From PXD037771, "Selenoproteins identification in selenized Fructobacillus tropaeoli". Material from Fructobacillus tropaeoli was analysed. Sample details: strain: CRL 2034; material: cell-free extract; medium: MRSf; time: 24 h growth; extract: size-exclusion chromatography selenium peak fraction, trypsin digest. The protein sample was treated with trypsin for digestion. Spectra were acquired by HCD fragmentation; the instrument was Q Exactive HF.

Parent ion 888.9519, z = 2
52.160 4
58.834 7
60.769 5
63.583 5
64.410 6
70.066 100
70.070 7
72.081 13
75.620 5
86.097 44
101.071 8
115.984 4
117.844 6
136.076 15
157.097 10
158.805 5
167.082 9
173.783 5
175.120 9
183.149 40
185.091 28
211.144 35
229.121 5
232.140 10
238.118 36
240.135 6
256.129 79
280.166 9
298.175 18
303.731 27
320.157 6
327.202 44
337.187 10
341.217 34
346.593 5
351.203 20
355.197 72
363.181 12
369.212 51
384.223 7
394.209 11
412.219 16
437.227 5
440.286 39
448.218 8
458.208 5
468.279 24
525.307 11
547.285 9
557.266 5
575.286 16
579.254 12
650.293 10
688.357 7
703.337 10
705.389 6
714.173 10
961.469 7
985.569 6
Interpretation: IPSAVGYQPTLASEMGR (secure)
Molecular formula: C77H125N21O25S
Theoretical neutral mass: 1775.8876 Da
Matched intensity: 78%
Protein: ATP synthase subunit beta (atpD, A0A3F3H0Q5)
Protein positions: 266-282
Protein's organism: Fructobacillus tropaeoli
Peak assignments: 70.07 [immonium P], 72.08 [immonium V], 86.10 [immonium L/I], 101.07 [immonium Q], 136.08 [immonium Y], 157.10 [internal VG], 167.08 [internal PS-H2O], 175.12 [y1], 183.15 [a2], 185.09 [internal PS], 211.14 [b2], 232.14 [y2], 238.12 [internal PSA-H2O], 256.13 [internal PSA], 280.17 [b3-H2O], 298.18 [b3], 320.16 [internal VGY], 341.22 [a4], 351.20 [b4-H2O], 355.20 [internal PSAV], 363.18 [y3], 369.21 [b4], 412.22 [internal PSAVG], 440.29 [a5], 448.22 [internal VGYQ], 468.28 [b5], 525.31 [b6], 575.29 [internal PSAVGY], 579.25 [y5], 650.29 [y6], 688.36 [b7], 961.47 [y9]